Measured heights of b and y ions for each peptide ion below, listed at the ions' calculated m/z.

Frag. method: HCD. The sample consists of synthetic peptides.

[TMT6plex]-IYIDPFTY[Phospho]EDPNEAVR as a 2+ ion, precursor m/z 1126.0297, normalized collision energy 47
- 175.119 : 58 [y1+]
- 274.187 : 8 [y2+]
- 343.254 : 96 [b1+]
- 345.224 : 29 [y3+]
- 474.267 : 7 [y4+]
- 506.318 : 47 [b2+]
- 588.310 : 3 [y5+]
- 619.402 : 8 [b3+]
- 685.363 : 100 [y6+]
- 734.429 : 31 [b4+]
- 800.390 : 1 [y7+]
- 978.550 : 1 [b6+]

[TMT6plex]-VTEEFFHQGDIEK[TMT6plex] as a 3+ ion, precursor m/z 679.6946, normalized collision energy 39
- 329.239 : 21 [b1+]
- 376.276 : 51 [y1+]
- 430.286 : 9 [b2+]
- 459.758 : 2 [y6++]
- 505.318 : 46 [y2+]
- 528.288 : 15 [y7++]
- 559.329 : 26 [b3+]
- 560.287 : 13 [b7++]
- 601.822 : 2 [y8++]
- 618.402 : 49 [y3+]
- 624.317 : 15 [b8++]
- 652.827 : 6 [b9++]
- 688.371 : 89 [b4+]
- 710.341 : 17 [b10++]
- 733.429 : 15 [y4+]
- 739.878 : 1 [y10++]
- 766.883 : 2 [b11++]
- 790.451 : 81 [y5+]
- 831.404 : 2 [b12++]
- 835.440 : 100 [b5+]
- 854.923 : 1 [y12++]
- 918.509 : 29 [y6+]
- 982.508 : 66 [b6+]
- 1055.568 : 7 [y7+]
- 1119.567 : 3 [b7+]
- 1202.637 : 1 [y8+]

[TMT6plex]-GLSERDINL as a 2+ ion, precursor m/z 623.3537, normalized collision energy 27
- 132.102 : 3 [y1+]
- 246.145 : 19 [y2+]
- 287.192 : 7 [b1+]
- 359.229 : 5 [y3+]
- 386.729 : 12 [b5++]
- 400.276 : 12 [b2+]
- 444.243 : 100 [b6++]
- 487.308 : 3 [b3+]
- 500.785 : 15 [b7++]
- 557.806 : 69 [b8++]
- 616.350 : 22 [b4+]
- 630.357 : 19 [y5+]
- 846.432 : 7 [y7+]
- 959.516 : 3 [y8+]

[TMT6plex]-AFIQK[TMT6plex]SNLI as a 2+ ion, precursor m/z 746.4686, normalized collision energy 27
- 301.207 : 18 [b1+]
- 448.276 : 15 [b2+]
- 523.842 : 17 [b5++]
- 561.360 : 12 [b3+]
- 567.358 : 11 [b6++]
- 624.379 : 41 [b7++]
- 680.921 : 100 [b8++]
- 689.418 : 10 [b4+]
- 803.519 : 7 [y5+]
- 931.577 : 9 [y6+]
- 1044.661 : 6 [y7+]
- 1191.730 : 9 [y8+]

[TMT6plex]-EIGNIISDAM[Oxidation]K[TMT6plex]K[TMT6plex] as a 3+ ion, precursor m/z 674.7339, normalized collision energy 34
- 359.213 : 56 [b1+]
- 367.270 : 16 [y2++]
- 376.276 : 24 [y1+]
- 440.788 : 5 [y3++]
- 472.297 : 24 [b2+]
- 476.307 : 100 [y4++]
- 529.318 : 9 [b3+]
- 533.820 : 5 [y5++]
- 577.336 : 9 [y6++]
- 633.878 : 9 [y7++]
- 643.361 : 36 [b4+]
- 690.420 : 4 [y8++]
- 733.534 : 5 [y2+]
- 747.442 : 2 [y9++]
- 756.445 : 25 [b5+]
- 775.952 : 11 [y10++]
- 823.963 : 4 [b11++]
- 832.495 : 9 [y11++]
- 869.529 : 9 [b6+]
- 956.561 : 4 [b7+]
- 1071.588 : 27 [b8+]
- 1142.625 : 2 [b9+]
- 1153.665 : 4 [y6+]

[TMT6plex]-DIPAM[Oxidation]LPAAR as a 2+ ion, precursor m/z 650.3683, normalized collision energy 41
- 175.119 : 31 [y1+]
- 246.156 : 4 [y2+]
- 345.197 : 100 [b1+]
- 414.246 : 18 [y4+]
- 458.281 : 39 [b2+]
- 527.330 : 10 [y5+]
- 555.334 : 4 [b3+]
- 626.371 : 24 [b4+]
- 773.406 : 6 [b5+]
- 842.455 : 2 [y8+]
- 886.491 : 2 [b6+]
- 955.539 : 1 [y9+]